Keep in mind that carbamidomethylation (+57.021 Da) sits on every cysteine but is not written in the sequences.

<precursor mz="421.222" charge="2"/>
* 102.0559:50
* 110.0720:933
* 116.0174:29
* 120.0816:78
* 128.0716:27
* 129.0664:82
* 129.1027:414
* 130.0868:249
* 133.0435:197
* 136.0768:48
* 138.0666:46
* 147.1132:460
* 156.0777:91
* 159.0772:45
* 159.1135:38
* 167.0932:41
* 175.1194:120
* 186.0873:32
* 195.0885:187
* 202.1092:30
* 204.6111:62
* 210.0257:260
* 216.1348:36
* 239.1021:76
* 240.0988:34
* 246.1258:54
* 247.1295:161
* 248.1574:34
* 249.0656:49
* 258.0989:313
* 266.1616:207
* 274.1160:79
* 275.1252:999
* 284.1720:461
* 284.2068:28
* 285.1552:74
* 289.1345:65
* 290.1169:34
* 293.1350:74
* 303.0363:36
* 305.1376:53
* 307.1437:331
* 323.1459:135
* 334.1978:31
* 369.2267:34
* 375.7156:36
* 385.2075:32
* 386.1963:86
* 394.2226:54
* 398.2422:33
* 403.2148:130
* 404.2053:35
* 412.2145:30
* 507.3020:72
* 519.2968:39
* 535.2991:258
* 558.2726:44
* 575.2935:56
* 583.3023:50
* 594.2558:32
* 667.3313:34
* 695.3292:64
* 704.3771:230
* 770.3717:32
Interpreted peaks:
y1: 147.1132
y2: 307.1437
y4: 519.2968
y6: 704.3771
b2: 195.0885
b3: 323.1459
b5: 535.2991
b6: 695.3292
y1-H2O: 129.1027
y1-NH3: 130.0868
y2-H2O: 289.1345
y2-NH3: 290.1169
b3-H2O: 305.1376
b4-H2O: 404.2053
a2: 167.0932
a5: 507.3020
a6: 667.3313
precursor-H2O++: 412.2145
int. GQV: 285.1552
int. GQVL: 398.2422
immonium H: 110.0720
immonium C(cam): 133.0435
Leading candidate: HGQVLCK
Match confidence: high
Other contenders: none in contention
PTMs: only the fixed ones; Chemical formula: C35H60N12O10S; Calculated mass: 840.4276 Da; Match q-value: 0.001; Protein: Trifunctional enzyme subunit alpha, mitochondrial (HADHA, P40939); Organism: Homo sapiens; Neutral mass: 840.429 Da

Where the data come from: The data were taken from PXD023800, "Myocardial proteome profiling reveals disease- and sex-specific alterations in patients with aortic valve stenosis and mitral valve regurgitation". The sample under study is from Homo sapiens. Recorded for this sample: run type: pooled QC; method: Q Exactive HF-X, label-free data-dependent acquisition, unfractionated. The peptides result from digestion with trypsin. Method used for fragmentation: HCD.